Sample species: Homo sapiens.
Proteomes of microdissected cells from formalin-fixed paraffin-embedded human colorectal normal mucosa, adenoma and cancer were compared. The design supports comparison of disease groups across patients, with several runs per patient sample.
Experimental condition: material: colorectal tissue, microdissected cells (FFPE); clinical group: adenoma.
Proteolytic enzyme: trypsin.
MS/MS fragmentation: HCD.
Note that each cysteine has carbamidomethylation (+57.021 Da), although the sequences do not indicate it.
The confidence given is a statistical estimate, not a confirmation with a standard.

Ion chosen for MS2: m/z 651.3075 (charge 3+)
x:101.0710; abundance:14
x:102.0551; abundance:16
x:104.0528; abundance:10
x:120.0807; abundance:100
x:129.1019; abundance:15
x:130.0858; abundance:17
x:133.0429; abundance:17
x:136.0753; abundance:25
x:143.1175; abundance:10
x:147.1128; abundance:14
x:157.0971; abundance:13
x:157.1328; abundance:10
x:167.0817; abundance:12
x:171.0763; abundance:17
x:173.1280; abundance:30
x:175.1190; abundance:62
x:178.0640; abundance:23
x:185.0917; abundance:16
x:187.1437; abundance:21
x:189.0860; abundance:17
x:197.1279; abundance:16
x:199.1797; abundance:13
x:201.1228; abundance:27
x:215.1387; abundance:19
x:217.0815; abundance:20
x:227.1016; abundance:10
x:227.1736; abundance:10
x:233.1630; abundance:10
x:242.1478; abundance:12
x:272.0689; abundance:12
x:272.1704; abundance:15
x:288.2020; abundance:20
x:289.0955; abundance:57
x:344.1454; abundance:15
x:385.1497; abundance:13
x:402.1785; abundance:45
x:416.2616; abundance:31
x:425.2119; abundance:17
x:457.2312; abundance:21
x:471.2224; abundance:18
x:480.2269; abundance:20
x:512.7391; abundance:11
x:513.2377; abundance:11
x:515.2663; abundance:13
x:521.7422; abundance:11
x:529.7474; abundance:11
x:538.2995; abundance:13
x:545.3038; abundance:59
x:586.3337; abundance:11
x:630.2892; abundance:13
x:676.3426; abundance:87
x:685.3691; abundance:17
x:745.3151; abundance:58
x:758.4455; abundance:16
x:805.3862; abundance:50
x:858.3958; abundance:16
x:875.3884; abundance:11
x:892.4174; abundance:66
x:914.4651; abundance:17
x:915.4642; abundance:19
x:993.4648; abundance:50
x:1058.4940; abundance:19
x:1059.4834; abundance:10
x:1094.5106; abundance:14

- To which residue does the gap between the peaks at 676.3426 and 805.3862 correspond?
  That is a gap of 129.0436, so it matches glutamate (E) (residue mass 129.0426).

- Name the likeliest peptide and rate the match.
  1. CQLLDDLTTSEMEQLR	0.99

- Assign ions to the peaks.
  101.0710: immonium Q; 102.0551: immonium E; 104.0528: immonium M; 133.0429: a1+; 171.0763: internal TS-H2O; 175.1190: y1+; 187.1437: internal LT-CO; 189.0860: internal TS; 197.1279: internal LT-H2O; 199.1797: internal LL-CO; 215.1387: internal LT; 217.0815: internal SE; 227.1736: internal LL; 242.1478: internal QL; 272.0689: b2-NH3+; 288.2020: y2+; 289.0955: b2+; 344.1454: internal LDD; 385.1497: b3-NH3+; 402.1785: b3+; 416.2616: y3+; 457.2312: internal LLDD; 515.2663: b4+; 545.3038: y4+; 630.2892: b5+; 676.3426: y5+; 745.3151: b6+; 805.3862: y6+; 858.3958: b7+; 875.3884: y7-NH3+; 892.4174: y7+; 993.4648: y8+; 1094.5106: y9+

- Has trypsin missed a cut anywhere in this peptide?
  Zero missed sites.

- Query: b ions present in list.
  b2, b3, b4, b5, b6 and b7.

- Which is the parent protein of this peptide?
  Ubiquitin carboxyl-terminal hydrolase 24 (USP24, Q9UPU5), residues 1516 to 1531.

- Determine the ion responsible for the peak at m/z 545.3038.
  m/z 545.3038 is assigned as y4+, that is, the last 4 residues (EQLR), charge 1+.